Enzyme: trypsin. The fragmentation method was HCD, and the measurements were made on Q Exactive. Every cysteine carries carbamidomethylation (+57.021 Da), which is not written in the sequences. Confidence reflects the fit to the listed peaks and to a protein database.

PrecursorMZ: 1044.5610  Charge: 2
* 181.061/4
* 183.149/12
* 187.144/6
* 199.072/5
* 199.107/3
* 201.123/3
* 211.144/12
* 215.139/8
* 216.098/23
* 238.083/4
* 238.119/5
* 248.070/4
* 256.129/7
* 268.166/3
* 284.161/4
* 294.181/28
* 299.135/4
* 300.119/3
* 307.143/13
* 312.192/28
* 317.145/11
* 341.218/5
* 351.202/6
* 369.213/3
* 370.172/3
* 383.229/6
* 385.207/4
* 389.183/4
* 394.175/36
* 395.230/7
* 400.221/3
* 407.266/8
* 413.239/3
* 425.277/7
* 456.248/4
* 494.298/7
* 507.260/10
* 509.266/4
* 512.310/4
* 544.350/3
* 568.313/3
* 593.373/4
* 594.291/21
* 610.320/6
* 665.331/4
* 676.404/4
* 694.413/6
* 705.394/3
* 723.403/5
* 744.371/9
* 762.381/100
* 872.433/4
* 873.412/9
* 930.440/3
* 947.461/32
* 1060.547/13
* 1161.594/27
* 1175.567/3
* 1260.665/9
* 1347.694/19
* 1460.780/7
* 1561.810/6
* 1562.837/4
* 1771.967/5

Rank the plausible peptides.
TQSPLTLSVTIGQPASISCK
Conf.: high

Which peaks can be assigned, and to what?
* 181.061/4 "?"
* 183.149/12 "PL-CO internal"
* 187.144/6 "LT-CO internal"
* 199.072/5 "?"
* 199.107/3 "?"
* 201.123/3 "LS internal"
* 211.144/12 "PL internal"
* 215.139/8 "LT internal"
* 216.098/23 "QS internal"
* 238.083/4 "?"
* 238.119/5 "PAS-H2O internal"
* 248.070/4 "SC internal"
* 256.129/7 "PAS internal"
* 268.166/3 "?"
* 284.161/4 "?"
* 294.181/28 "PLT-H2O internal"
* 299.135/4 "b3-H2O"
* 300.119/3 "b3-NH3"
* 307.143/13 "y2"
* 312.192/28 "PLT internal"
* 317.145/11 "b3"
* 341.218/5 "?"
* 351.202/6 "?"
* 369.213/3 "PASI internal"
* 370.172/3 "?"
* 383.229/6 "?"
* 385.207/4 "?"
* 389.183/4 "?"
* 394.175/36 "y3"
* 395.230/7 "?"
* 400.221/3 "TIGQ internal"
* 407.266/8 "?"
* 413.239/3 "?"
* 425.277/7 "PLTL internal"
* 456.248/4 "PASIS internal"
* 494.298/7 "?"
* 507.260/10 "y4"
* 509.266/4 "?"
* 512.310/4 "PLTLS internal"
* 544.350/3 "?"
* 568.313/3 "?"
* 593.373/4 "?"
* 594.291/21 "y5"
* 610.320/6 "b6-H2O"
* 665.331/4 "y6"
* 676.404/4 "?"
* 694.413/6 "?"
* 705.394/3 "?"
* 723.403/5 "b7-H2O"
* 744.371/9 "y7-H2O"
* 762.381/100 "y7"
* 872.433/4 "y8-H2O"
* 873.412/9 "y8-NH3"
* 930.440/3 "y9-NH3"
* 947.461/32 "y9"
* 1060.547/13 "y10"
* 1161.594/27 "y11"
* 1175.567/3 "?"
* 1260.665/9 "y12"
* 1347.694/19 "y13"
* 1460.780/7 "y14"
* 1561.810/6 "?"
* 1562.837/4 "?"
* 1771.967/5 "y17"

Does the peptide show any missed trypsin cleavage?
Missed sites: 0.

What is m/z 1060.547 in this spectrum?
The m/z 1060.547 peak is y10, meaning the last 10 residues (IGQPASISCK), charge 1+.